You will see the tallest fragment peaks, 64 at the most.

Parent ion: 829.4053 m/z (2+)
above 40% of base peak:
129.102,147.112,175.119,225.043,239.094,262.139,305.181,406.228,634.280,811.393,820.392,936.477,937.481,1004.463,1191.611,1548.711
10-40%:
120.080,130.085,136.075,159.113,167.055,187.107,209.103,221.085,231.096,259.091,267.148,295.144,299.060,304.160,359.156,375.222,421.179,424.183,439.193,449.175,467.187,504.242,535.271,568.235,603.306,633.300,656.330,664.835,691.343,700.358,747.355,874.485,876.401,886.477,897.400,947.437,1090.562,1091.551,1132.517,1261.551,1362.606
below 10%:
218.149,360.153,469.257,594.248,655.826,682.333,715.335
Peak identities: y1-H2O at 129.102, y1-NH3 at 130.085, y1 at 147.112, a2 at 231.096, b2 at 259.091, y2 at 262.139, y3 at 375.222, a4 at 439.193, b4-H2O at 449.175, b4 at 467.187, b9-H2O^2+ at 504.242, b5 at 568.235, y5 at 633.300, y11-H2O^2+ at 655.826, y11-NH3^2+ at 656.330, y11^2+ at 664.835, y12-H2O^2+ at 691.343, y12^2+ at 700.358, p-H2O^2+ at 820.392, y7 at 874.485, b8 at 897.400, y9 at 1090.562, y10 at 1191.611
Hits: {"EEAHTTDLKEEIDK": "90%"}
Error: +7.1 ppm
Stretches of unproven order: T6-D7

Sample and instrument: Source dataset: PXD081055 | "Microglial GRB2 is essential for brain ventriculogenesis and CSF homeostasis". The specimen is from Mus musculus. Experimental condition: material: whole brain; genotype: wild type (Grb2 fl/fl control). Cleaved with trypsin. Fragmentation was carried out by HCD, with Q Exactive Plus as the instrument.